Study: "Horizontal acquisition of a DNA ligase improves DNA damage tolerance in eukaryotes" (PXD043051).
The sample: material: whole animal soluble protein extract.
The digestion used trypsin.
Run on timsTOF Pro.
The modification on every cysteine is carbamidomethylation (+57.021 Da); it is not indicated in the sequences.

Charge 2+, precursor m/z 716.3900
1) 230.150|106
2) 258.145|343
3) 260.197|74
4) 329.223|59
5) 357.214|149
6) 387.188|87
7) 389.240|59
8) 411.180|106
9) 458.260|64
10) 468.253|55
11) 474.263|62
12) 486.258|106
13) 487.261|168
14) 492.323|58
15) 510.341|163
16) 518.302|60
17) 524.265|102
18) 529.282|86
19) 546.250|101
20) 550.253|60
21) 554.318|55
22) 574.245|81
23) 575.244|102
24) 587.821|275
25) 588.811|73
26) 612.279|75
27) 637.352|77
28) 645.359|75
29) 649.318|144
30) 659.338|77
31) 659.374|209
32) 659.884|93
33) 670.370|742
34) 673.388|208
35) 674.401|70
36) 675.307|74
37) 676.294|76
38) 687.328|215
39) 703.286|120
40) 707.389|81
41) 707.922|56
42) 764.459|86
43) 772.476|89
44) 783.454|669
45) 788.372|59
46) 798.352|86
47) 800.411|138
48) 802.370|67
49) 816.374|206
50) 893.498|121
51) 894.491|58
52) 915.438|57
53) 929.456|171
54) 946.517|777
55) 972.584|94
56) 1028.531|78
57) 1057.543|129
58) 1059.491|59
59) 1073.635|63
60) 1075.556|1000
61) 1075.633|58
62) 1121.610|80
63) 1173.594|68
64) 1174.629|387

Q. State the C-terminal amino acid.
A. Residue: lysine (K).

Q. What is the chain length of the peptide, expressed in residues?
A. The peptide is 12 residues long.

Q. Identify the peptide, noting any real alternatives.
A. SGLVEYICHILK (99%)

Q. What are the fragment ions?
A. a3 (230.150) | b3 (258.145) | y2 (260.197) | b4 (357.214) | int(ICH) (411.180) | a5 (458.260) | b5 (486.258) | y4 (510.341) | int(ICHI) (524.265) | y8-H2O(2+) (529.282) | int(YICH) (574.245) | y9(2+) (587.821) | b6 (649.318) | y5 (670.370) | y6 (783.454) | y7 (946.517) | y8-H2O (1057.543) | b9 (1059.491) | y8 (1075.556) | y9 (1174.629)

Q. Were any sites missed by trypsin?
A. None were missed.

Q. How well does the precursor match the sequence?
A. By calculation the m/z is 716.3869, which means an error of +4.4 ppm.